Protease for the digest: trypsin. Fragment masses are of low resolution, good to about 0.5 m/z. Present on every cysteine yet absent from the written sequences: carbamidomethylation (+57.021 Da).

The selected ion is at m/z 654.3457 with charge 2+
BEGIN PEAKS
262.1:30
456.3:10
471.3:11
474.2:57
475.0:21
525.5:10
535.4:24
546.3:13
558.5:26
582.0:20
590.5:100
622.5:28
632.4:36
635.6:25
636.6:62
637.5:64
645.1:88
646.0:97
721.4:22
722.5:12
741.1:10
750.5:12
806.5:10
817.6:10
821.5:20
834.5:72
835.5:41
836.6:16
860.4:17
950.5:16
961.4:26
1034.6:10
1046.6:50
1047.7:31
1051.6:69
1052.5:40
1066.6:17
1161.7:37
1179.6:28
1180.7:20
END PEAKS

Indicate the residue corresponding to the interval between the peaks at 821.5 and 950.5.
Delta = 129.0; match: glutamate (E) (residue mass 129.0).

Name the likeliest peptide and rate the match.
KKTEAYLPDDK [0.99]

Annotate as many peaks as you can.
262.1: y2 +DK; 474.2: y4 +PD; 750.5: y6 +YL; 821.5: y7 +A; 950.5: y8 +E; 1051.6: y9 +T; 1179.6: y10 +K; 590.5: y10^2+; 558.5: b5; 721.4: b6 +Y; 834.5: b7 +L; 1046.6: b9 +PD; 1161.7: b10 +D; 456.3: y4-18; 1034.6: y9-17; 817.6: b7-17; 806.5: a7; 645.1: p-18^2+; 475.0: y4 isotope; 722.5: b6 isotope; 835.5: b7 isotope; 1047.7: b9 isotope; 1052.5: y9 isotope; 1180.7: y10 isotope